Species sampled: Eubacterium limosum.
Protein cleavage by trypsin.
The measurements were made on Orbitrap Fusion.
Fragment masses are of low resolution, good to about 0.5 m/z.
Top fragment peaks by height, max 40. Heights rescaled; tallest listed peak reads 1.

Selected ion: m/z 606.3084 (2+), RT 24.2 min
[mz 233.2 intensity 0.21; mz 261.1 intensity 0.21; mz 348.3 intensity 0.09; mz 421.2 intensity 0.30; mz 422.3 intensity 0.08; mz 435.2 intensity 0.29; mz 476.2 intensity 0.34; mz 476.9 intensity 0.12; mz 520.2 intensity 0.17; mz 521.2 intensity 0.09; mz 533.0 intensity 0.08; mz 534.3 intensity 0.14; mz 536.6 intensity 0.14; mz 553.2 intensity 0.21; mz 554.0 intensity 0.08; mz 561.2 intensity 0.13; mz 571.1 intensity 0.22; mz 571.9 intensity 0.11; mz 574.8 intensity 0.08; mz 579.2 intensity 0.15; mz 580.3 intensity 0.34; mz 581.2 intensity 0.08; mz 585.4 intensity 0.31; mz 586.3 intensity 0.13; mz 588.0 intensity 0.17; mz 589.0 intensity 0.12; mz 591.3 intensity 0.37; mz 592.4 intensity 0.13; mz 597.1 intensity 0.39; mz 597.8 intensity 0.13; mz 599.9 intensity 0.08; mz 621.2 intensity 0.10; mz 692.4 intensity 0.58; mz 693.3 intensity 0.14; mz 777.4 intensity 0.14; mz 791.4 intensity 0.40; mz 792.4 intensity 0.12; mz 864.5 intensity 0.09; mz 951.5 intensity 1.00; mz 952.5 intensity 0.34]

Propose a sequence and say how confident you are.
FIC(cam)VTGVSGSGK (99%)

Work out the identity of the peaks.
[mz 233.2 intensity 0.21 a_2; mz 261.1 intensity 0.21 b_2; mz 348.3 intensity 0.09 y_4; mz 421.2 intensity 0.30 b_3; mz 422.3 intensity 0.08 b_3 13C; mz 435.2 intensity 0.29 y_5; mz 476.2 intensity 0.34 y_10^2+; mz 476.9 intensity 0.12 ?; mz 520.2 intensity 0.17 b_4; mz 521.2 intensity 0.09 ?; mz 533.0 intensity 0.08 y_11^2+; mz 534.3 intensity 0.14 y_6; mz 536.6 intensity 0.14 ?; mz 553.2 intensity 0.21 ?; mz 554.0 intensity 0.08 ?; mz 561.2 intensity 0.13 ?; mz 571.1 intensity 0.22 ?; mz 571.9 intensity 0.11 ?; mz 574.8 intensity 0.08 ?; mz 579.2 intensity 0.15 ?; mz 580.3 intensity 0.34 ?; mz 581.2 intensity 0.08 ?; mz 585.4 intensity 0.31 ?; mz 586.3 intensity 0.13 ?; mz 588.0 intensity 0.17 ?; mz 589.0 intensity 0.12 ?; mz 591.3 intensity 0.37 y_7; mz 592.4 intensity 0.13 y_7 13C; mz 597.1 intensity 0.39 prec-18^2+; mz 597.8 intensity 0.13 ?; mz 599.9 intensity 0.08 ?; mz 621.2 intensity 0.10 b_5; mz 692.4 intensity 0.58 y_8; mz 693.3 intensity 0.14 y_8 13C; mz 777.4 intensity 0.14 b_7; mz 791.4 intensity 0.40 y_9; mz 792.4 intensity 0.12 y_9 13C; mz 864.5 intensity 0.09 b_8; mz 951.5 intensity 1.00 y_10; mz 952.5 intensity 0.34 y_10 13C]